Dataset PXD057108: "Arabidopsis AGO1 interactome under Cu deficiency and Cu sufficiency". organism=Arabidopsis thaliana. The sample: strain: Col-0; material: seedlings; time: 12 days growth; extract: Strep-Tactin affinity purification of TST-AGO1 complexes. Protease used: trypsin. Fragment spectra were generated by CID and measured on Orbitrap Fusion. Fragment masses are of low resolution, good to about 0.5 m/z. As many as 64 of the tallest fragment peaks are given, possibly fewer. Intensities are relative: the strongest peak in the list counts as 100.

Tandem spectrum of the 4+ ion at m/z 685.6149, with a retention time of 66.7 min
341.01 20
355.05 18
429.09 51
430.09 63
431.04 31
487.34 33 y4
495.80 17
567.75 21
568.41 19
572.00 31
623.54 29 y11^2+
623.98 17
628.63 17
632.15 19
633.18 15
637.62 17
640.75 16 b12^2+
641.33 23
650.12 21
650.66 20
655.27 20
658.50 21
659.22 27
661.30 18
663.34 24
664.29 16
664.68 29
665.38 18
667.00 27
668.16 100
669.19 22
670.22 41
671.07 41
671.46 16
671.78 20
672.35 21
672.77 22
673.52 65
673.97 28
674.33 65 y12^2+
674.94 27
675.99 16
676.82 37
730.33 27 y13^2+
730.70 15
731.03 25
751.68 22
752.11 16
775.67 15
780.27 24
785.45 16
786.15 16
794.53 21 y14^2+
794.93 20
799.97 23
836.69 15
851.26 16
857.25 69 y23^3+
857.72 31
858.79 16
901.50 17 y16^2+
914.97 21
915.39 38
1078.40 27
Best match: AVDVSDHTITLQLTGDLDKMVALQR
Estimated probability: 0.99
Other contenders: none
Modified residues: none
Theoretical neutral mass: 2738.4273 Da
Mass error: +1.2 ppm
Bond coverage: 7 of 24
Residues the ladder does not order: A1-V2, D3-I9, T10-L11, G15-V21, A22-R25